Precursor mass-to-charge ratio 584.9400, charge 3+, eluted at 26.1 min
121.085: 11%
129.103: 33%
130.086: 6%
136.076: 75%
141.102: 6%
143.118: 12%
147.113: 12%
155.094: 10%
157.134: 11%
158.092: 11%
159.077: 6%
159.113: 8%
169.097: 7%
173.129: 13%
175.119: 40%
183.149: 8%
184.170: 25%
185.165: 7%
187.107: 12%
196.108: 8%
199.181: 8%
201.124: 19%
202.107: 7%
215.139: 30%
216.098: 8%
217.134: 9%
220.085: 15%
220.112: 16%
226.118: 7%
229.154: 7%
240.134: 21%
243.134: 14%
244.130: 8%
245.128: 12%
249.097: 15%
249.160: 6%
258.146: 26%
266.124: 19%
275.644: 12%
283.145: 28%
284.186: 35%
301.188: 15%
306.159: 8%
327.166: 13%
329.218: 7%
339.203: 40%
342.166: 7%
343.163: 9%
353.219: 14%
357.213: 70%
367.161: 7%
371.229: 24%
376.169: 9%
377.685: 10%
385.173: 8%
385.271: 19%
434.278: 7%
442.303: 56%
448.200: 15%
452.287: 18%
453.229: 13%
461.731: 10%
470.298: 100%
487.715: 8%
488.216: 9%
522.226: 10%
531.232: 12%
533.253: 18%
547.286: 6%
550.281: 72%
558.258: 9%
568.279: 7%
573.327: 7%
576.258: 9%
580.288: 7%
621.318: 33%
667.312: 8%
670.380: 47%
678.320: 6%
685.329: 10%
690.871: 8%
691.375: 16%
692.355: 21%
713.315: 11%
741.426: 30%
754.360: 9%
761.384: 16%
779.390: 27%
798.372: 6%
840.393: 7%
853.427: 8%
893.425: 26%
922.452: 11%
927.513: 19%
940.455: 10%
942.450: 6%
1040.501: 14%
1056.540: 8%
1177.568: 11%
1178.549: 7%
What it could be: {"FYHQHFNSAAPFMR": "99%"}
Mods: none | Chemical formula: C82H109N23O19S | Theoretical neutral mass: 1751.7991 Da | Error: -0.5 ppm | Explained intensity: 32% | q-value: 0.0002 | Taxon: Toxoplasma gondii | Measured neutral mass: 1751.798 Da
Fragment annotation: 136.076 [imm Y] | 550.281 [y4] | 175.119 [y1] | 621.318 [y5] | 283.145 [a2] | 779.390 [y7] | 893.425 [y8] | 692.355 [y6] | 240.134 [int(AAP)] | 533.253 [y4-NH3] | 761.384 [y7-H2O] | 448.200 [b3] | 1040.501 [y9] | 453.229 [y3] | 327.166 [int(SAAP)] | 531.232 [b8²⁺] | 275.644 [y4²⁺] | 713.315 [b5] | 158.092 [y1-NH3] | 1177.568 [y10] | 522.226 [b8-H2O²⁺] | 576.258 [b4] | 376.169 [int(PFM)] | 488.216 [b7²⁺+i] | 487.715 [b7²⁺] | 306.159 [y2]

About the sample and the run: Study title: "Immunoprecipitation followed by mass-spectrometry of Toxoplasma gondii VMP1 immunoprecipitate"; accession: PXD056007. The sample was taken from Toxoplasma gondii RH. Recorded for this sample: strain: RH TIR1; material: tachyzoites grown in human foreskin fibroblasts; genotype: VMP1 auxin-inducible degron, HA-tagged; treatment: no auxin (IAA); time: 48 h post-infection; extract: anti-HA immunoprecipitate. The protease here was trypsin. Spectra were acquired by HCD fragmentation; the instrument was Q Exactive HF.